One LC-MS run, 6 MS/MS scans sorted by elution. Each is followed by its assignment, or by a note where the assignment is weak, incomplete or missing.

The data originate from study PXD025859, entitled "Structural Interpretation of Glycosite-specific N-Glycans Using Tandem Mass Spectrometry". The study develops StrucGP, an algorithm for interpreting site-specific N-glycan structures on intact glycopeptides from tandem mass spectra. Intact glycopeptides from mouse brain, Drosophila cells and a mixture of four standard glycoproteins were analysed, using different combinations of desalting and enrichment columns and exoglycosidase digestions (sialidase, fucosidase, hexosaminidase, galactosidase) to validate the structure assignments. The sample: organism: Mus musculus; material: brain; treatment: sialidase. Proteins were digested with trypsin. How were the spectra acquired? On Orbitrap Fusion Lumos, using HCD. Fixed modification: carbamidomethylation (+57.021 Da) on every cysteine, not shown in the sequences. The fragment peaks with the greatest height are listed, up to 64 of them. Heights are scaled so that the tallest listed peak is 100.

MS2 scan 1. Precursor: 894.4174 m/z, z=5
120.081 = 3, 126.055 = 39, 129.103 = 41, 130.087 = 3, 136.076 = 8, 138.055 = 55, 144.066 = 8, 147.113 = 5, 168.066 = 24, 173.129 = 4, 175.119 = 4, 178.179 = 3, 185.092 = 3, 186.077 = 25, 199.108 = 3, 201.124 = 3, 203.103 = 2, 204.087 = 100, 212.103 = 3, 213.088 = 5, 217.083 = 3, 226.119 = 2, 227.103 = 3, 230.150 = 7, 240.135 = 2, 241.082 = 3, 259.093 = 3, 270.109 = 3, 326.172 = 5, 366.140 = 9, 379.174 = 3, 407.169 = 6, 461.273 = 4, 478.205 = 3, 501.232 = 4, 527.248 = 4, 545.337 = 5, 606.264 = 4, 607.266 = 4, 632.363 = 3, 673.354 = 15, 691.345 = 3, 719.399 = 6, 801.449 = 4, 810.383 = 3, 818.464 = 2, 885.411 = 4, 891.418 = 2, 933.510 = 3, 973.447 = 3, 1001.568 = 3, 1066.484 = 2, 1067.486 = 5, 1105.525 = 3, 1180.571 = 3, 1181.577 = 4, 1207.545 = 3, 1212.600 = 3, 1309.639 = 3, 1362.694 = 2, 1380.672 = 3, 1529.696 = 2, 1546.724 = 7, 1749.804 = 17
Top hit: VTKPDLVHQEAVDKEES[Phospho]YESSGEHESLTMESLKPDEGKK as its M+2 isotope (very low, 15%) / VTKPDLVHQEAVDKEESYES[Phospho]SGEHESLTMESLKPDEGKK as its M+2 isotope (very low, 15%) / VTKPDLVHQEAVDKEESYESSGEHES[Phospho]LTMESLKPDEGKK as its M+2 isotope (very low, 10%) / VTKPDLVHQEAVDKEESYESS[Phospho]GEHESLTMESLKPDEGKK as its M+2 isotope (very low, 10%)
These differ only in where the modification sits.
Peak annotations (top candidate): y1-H2O 129.103; y1-NH3 130.087; imm(Y) 136.076; y1 147.113; a2 173.129; b2 201.124; y4 461.273; y6 673.354; y7 801.449; y9 1001.568; b18-NH3++ 1066.484; y12 1362.694

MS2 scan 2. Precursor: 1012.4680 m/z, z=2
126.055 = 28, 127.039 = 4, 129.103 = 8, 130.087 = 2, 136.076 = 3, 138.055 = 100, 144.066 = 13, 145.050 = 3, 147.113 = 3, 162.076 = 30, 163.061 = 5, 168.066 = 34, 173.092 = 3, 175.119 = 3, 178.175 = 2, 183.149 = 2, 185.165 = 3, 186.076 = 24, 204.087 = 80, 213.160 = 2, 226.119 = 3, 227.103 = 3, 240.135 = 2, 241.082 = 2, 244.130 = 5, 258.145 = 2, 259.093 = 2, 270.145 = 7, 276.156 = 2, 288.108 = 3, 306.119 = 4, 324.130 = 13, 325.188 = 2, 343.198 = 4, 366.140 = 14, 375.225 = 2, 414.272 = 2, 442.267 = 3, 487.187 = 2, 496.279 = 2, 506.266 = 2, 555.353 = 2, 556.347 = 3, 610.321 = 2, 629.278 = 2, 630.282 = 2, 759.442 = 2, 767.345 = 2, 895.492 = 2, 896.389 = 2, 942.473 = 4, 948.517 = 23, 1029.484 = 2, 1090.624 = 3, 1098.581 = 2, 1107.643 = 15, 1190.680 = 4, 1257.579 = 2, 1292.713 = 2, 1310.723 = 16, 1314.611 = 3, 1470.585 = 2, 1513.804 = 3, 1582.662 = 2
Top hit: KDVVIQ[Deamidated]DDDVECTMVEK (fairly high, 85%)
Peak annotations: y1-H2O 129.103; y1-NH3 130.087; y1 147.113; b2-H2O 226.119; b2-NH3 227.103; b2 244.130; y2-H2O 258.145; y2 276.156; b3-H2O 325.188; b3 343.198; y3 375.225; a4 414.272; b4 442.267; y4 506.266; b5 555.353; y6 767.345; y7 896.389; b9 1029.484; b11 1257.579; y13 1582.662

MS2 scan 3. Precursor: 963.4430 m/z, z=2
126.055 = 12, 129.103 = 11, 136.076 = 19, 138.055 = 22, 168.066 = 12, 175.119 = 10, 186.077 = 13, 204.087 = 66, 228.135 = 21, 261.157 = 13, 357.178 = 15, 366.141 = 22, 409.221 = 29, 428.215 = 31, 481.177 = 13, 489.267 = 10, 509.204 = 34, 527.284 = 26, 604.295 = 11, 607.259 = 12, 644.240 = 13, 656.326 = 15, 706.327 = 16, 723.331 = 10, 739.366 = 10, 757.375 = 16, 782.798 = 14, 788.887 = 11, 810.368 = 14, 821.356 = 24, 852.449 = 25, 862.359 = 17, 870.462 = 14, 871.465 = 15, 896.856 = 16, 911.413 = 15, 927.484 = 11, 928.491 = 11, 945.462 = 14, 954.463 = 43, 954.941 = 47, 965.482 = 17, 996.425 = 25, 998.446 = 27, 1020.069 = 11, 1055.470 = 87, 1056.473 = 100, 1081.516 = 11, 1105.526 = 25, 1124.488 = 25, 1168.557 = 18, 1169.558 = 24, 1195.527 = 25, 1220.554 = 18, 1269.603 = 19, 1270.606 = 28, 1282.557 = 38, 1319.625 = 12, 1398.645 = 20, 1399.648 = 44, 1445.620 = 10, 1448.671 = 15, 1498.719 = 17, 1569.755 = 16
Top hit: MSMKEVDEQMLN[Deamidated]VQ[Deamidated]NK (fairly high, 90%) / MSMKEVDEQ[Deamidated]MLNVQ[Deamidated]NK (very low, 5%)
These differ only in where the modification sits.
Peak annotations (top candidate): y1-H2O 129.103; y2 261.157; y4 489.267; y5 604.295; b5 607.259; b6 706.327; y13++ 788.887; b7 821.356; prec-NH3++ 954.941; y9 1105.526; y10 1220.554; y11 1319.625; y12 1448.671

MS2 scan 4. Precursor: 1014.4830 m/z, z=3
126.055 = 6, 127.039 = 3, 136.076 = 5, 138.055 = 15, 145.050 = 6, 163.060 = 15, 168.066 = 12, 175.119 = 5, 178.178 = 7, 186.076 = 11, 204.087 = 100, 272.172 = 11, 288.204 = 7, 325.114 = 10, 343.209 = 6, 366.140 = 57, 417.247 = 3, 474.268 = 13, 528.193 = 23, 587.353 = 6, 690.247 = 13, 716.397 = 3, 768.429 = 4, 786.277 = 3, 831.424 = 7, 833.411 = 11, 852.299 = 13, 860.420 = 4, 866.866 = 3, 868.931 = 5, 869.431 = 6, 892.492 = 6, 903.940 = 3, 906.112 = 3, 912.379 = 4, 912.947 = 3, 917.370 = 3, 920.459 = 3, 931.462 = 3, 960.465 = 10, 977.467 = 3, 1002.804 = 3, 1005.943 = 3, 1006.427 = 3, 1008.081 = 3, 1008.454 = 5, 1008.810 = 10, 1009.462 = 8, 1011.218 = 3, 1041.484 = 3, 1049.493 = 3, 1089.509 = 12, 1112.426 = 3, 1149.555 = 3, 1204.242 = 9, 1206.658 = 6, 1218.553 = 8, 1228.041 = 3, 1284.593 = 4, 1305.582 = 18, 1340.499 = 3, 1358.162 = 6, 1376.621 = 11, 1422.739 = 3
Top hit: AVQHLQ[Deamidated]TISNLSENQ[Deamidated]ASEEEDELGELR (very low, 35%) / AVQ[Deamidated]HLQTISNLSENQ[Deamidated]ASEEEDELGELR (very low, 25%) / AVQHLQ[Deamidated]TISNLSEN[Deamidated]QASEEEDELGELR (very low, 20%) / AVQ[Deamidated]HLQTISNLSEN[Deamidated]QASEEEDELGELR (very low, 15%)
These differ only in where the modification sits.
Peak annotations (top candidate): y1 175.119; y2 288.204; y3 417.247; y4 474.268; y5 587.353; y6 716.397; y7 831.424; b15++ 833.411; b16-NH3++ 860.420; b16++ 868.931; b16++ iso1 869.431; b8 892.492; b17-NH3++ 903.940; y8 960.465; prec-NH3+++ 1008.810; b19++ 1041.484; y9 1089.509; b11 1206.658; y10 1218.553; b22++ 1228.041; b23++ 1284.593; y11 1305.582; y12 1376.621; b13 1422.739

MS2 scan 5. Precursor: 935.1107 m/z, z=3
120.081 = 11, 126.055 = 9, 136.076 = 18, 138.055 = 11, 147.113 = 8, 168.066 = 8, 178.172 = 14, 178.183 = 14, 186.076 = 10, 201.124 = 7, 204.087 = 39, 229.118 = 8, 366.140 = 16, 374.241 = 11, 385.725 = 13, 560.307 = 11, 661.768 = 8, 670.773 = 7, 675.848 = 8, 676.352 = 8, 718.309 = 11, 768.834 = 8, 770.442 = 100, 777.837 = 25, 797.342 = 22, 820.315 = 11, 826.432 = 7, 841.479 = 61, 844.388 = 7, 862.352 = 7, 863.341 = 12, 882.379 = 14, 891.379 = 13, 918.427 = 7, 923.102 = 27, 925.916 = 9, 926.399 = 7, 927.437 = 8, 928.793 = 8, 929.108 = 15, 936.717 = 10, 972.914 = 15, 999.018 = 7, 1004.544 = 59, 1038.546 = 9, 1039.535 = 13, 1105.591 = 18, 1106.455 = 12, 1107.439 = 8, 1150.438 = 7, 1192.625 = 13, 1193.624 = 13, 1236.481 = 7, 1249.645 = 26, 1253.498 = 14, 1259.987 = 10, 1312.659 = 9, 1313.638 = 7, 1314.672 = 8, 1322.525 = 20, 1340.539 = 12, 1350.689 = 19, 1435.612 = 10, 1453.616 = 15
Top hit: VEGDTCSLN[Deamidated]EFSITGSTYAPIGEVQK (fairly high, 85%)
Peak annotations: imm(F) 120.081; imm(Y) 136.076; y1 147.113; a2 201.124; b2 229.118; y3 374.241; y7++ 385.725; y5 560.307; y13++ 675.848; y13++ iso1 676.352; y7 770.442; y8 841.479; prec-H2O+++ 929.108; y9 1004.544; y10 1105.591; y11 1192.625; y11 iso1 1193.624; b11-NH3 1236.481; y12 1249.645; b11 1253.498; b12-H2O 1322.525; b12 1340.539; y13 1350.689; b13-H2O 1435.612; b13 1453.616

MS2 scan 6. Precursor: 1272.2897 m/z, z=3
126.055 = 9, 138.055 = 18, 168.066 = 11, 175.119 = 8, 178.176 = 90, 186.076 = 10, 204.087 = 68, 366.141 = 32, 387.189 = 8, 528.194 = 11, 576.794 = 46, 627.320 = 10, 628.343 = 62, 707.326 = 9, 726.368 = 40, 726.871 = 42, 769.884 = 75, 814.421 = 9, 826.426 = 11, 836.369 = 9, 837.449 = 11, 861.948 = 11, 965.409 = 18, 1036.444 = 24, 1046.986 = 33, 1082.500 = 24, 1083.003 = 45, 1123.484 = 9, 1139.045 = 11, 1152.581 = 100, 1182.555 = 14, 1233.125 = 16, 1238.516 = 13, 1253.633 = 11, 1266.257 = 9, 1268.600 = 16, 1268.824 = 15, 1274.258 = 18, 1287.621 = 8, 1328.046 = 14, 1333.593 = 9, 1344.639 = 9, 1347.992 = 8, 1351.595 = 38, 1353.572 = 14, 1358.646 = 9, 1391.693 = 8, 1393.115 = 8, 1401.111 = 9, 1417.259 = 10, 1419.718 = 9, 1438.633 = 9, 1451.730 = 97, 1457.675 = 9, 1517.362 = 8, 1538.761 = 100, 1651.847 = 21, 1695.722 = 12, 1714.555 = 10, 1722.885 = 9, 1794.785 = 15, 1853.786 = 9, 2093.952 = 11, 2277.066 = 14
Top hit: TLYEEAEEASDISQQ[Deamidated]VANLAISPTTPGPSWPGDALR (low, 55%) / TLYEEAEEASDISQ[Deamidated]QVANLAISPTTPGPSWPGDALR (low, 40%)
These differ only in where the modification sits.
Peak annotations (top candidate): y1 175.119; internal-ASDI 387.189; y11++ 576.794; y12++ 627.320; y6 628.343; b6 707.326; y14++ 726.368; y14++ iso1 726.871; y15++ 769.884; y7 814.421; y16++ 826.426; b7 836.369; y17++ 861.948; b8 965.409; b9 1036.444; b10 1123.484; y11 1152.581; b11 1238.516; y12 1253.633; b12-H2O 1333.593; b12 1351.595; b13 1438.633; y14 1451.730; y15 1538.761; y16 1651.847; b15 1695.722; y17 1722.885; b16 1794.785; b21 2277.066